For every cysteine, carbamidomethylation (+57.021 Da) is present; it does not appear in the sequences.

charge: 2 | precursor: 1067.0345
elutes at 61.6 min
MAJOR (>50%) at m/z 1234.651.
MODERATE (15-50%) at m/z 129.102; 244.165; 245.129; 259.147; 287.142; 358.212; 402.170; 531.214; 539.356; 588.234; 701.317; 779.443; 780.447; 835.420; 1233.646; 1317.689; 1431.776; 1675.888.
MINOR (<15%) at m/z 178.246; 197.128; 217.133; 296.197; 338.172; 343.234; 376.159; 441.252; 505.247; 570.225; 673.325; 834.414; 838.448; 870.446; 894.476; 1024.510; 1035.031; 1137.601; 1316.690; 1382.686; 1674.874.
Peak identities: 129.102 [y1-H2O]; 244.165 [y2]; 259.147 [a2]; 287.142 [b2]; 296.197 [internal PVV]; 338.172 [b3-CH4SO]; 343.234 [y3]; 402.170 [b3]; 531.214 [b4]; 539.356 [y5]; 570.225 [b5-H2O]; 588.234 [b5]; 673.325 [a6]; 701.317 [b6]; 1035.031 [parent-CH4SO^2+]
Ranked matches:
1. [Delta:H(2)C(2)]-M[Oxidation]LDEGIYVTGFYYPVVPK, 40%
Precursor neutral mass: 2132.054 Da

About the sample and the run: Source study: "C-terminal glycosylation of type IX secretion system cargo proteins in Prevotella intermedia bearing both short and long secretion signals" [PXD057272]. Taxon: Prevotella intermedia ATCC 25611 = DSM 20706. Conditions of this sample: strain: ATCC 25611; medium: brain-heart infusion and tryptic soy broth with hemin, vitamin K and cysteine; time: 24 h growth. Enzymatic digestion was performed using trypsin. The mass spectrometer was Orbitrap Fusion Lumos.